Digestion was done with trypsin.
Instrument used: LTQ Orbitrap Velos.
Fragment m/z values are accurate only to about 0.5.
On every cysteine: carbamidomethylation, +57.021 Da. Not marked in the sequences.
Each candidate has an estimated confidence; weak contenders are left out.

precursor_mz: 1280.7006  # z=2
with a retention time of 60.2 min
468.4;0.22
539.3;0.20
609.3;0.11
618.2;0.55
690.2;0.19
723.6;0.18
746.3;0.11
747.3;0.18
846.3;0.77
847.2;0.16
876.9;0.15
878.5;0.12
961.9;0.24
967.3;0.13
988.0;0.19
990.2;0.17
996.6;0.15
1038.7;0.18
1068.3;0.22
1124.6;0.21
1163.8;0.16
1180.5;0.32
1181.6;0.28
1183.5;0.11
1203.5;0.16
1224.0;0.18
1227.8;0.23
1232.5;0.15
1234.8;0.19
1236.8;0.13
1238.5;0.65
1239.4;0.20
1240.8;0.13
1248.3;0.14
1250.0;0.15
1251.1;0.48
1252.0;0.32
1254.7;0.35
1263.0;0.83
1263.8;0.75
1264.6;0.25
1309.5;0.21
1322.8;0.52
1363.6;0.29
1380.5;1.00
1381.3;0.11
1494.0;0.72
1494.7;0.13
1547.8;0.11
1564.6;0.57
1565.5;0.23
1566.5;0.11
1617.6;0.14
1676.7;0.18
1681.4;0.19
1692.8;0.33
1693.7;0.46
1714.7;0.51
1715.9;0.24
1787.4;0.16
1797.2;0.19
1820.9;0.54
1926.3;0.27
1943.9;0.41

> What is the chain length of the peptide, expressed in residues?
25 amino acid residues.

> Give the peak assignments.
  618.2 y5
  747.3 y6
  846.3 y7
  1124.6 y9
  1238.5 y11
  1309.5 y12
  1380.5 y13
  1564.6 y15
  1692.8 y16
  1820.9 y17
  1038.7 y20^2
  996.6 b10
  1180.5 b12
  1322.8 b14
  1714.7 b18
  1363.6 y13-17
  1547.8 y15-17
  539.3 b6-17
  609.3 b7-18
  1163.8 b12-17
  847.2 y7 iso1
  1239.4 y11 iso1
  1565.5 y15 iso1
  1715.9 b18 iso1

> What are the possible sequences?
NGLSLAALKKALAAGGYDVEKNNSR
Match confidence: 99%
Close rivals: none in contention